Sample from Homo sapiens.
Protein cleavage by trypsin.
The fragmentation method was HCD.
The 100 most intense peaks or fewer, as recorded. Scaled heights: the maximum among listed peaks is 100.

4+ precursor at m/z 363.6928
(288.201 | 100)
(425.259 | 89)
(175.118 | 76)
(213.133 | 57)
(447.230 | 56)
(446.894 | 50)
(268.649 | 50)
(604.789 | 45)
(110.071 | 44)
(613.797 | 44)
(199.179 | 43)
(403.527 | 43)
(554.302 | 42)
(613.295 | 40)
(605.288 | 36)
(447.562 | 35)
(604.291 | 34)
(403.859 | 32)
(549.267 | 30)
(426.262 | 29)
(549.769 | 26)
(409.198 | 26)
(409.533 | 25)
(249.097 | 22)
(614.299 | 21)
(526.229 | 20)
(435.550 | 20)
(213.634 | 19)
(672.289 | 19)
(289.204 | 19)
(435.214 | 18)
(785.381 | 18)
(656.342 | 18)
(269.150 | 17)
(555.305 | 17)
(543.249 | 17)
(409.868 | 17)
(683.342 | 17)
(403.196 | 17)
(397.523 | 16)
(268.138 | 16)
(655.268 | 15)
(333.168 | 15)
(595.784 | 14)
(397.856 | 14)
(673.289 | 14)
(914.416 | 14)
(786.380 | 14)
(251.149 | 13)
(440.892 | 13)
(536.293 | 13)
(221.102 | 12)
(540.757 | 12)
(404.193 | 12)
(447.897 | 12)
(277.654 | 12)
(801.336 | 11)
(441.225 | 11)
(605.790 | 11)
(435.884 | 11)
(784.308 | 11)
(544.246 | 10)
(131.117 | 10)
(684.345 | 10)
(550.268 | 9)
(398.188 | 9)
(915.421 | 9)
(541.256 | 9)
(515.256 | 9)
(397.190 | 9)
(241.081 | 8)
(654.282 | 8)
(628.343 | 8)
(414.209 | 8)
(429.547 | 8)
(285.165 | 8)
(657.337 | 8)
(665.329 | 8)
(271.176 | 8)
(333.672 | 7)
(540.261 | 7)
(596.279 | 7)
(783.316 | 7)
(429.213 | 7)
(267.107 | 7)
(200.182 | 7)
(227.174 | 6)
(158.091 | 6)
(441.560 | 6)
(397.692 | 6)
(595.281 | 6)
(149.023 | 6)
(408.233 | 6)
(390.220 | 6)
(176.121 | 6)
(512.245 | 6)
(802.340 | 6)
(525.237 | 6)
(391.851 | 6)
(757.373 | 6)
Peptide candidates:
* ILQREEEEHLR | very high, 99%
PTMs: none
Elemental formula: C61H102N20O21
Monoisotopic mass: 1450.7528 Da
Mass error: -7.4 ppm
Explained intensity: 70%
From protein: Ras association domain-containing protein 1 (RASSF1, Q9NS23)
Location: 311-321
Measured neutral mass: 1450.742 Da
Order taken from the database: R4-E6
Peaks accounted for:
imm. H	110.071
y1-NH3	158.091
y1	175.118
y1 isotope	176.121
a2	199.179
a2 isotope	200.182
y3^2+	213.133
y3^2+ isotope	213.634
b2	227.174
int(EH-H2O)	249.097
int(HL)	251.149
int(EH)	267.107
y4-H2O^2+	268.649
y4-H2O^2+ isotope	269.150
y2-NH3	271.176
y4^2+	277.654
int(QR)	285.165
y2	288.201
y2 isotope	289.204
y5-H2O^2+	333.168
y5-H2O^2+ isotope	333.672
y3-NH3	408.233
y9^3+	409.198
y9^3+ isotope	409.533
y9^3+ 2nd isotope	409.868
int(QRE)	414.209
y3	425.259
y3 isotope	426.262
y10^3+	446.894
y10^3+ isotope	447.230
y10^3+ 2nd isotope	447.562
y10^3+ 3rd isotope	447.897
y4-H2O	536.293
y8-H2O^2+	540.261
y8-NH3^2+	540.757
y8-NH3^2+ isotope	541.256
int(QREE)	543.249
y8^2+	549.267
y8^2+ isotope	549.769
y8^2+ 2nd isotope	550.268
y4	554.302
y4 isotope	555.305
y9-H2O^2+	604.291
y9-H2O^2+ isotope	604.789
y9-H2O^2+ 2nd isotope	605.288
y9-H2O^2+ 3rd isotope	605.790
y9^2+	613.295
y9^2+ isotope	613.797
y9^2+ 2nd isotope	614.299
y5-H2O	665.329
y5	683.342
y5 isotope	684.345